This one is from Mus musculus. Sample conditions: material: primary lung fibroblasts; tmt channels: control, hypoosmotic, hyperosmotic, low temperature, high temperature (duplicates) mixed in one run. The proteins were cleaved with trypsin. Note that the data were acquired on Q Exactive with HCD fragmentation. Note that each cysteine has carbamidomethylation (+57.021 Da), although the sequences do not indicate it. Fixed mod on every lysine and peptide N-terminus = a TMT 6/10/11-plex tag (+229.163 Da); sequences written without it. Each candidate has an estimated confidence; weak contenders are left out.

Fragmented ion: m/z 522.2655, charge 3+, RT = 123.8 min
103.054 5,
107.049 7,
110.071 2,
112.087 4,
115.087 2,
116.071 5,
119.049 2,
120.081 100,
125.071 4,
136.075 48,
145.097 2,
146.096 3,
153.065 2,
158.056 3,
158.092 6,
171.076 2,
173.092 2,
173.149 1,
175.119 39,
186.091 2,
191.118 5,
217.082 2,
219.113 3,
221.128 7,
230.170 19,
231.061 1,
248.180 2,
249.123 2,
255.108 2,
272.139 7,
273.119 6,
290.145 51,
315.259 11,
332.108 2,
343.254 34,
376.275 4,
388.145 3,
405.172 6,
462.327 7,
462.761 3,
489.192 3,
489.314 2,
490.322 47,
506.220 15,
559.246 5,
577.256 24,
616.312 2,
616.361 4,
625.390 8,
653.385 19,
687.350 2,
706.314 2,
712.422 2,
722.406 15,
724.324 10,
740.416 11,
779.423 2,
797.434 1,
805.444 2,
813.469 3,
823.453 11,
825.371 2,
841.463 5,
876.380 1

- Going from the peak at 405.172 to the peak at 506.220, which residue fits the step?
  Gap of 101.048 observed, consistent with residue mass 101.048 for threonine (T).

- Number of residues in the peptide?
  Residues: 11.

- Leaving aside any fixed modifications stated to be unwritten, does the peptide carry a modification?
  No, none to report.

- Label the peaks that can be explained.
  112.087 (immonium R-NH3), 120.081 (immonium F), 136.075 (immonium Y), 145.097 (int(AT-CO)), 158.092 (y1-NH3), 173.092 (int(AT)), 175.119 (y1), 191.118 (int(FA-CO)), 217.082 (int(TD)), 219.113 (int(FA)), 221.128 (int(TF-CO)), 230.170 (tag ion), 231.061 (int(DD)), 249.123 (int(TF)), 273.119 (y2-NH3), 290.145 (y2), 315.259 (a1), 332.108 (int(TDD)), 343.254 (b1), 388.145 (y3-NH3), 405.172 (y3), 462.327 (a2), 489.192 (y4-NH3), 490.322 (b2), 506.220 (y4), 559.246 (y5-H2O), 577.256 (y5), 625.390 (a3), 653.385 (b3), 706.314 (y6-H2O), 712.422 (a4), 722.406 (b4-H2O), 724.324 (y6), 740.416 (b4), 813.469 (a5), 823.453 (b5-H2O), 825.371 (y7), 841.463 (b5)

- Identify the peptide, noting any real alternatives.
  LFYSTFATDDR
Confidence: confident, 99%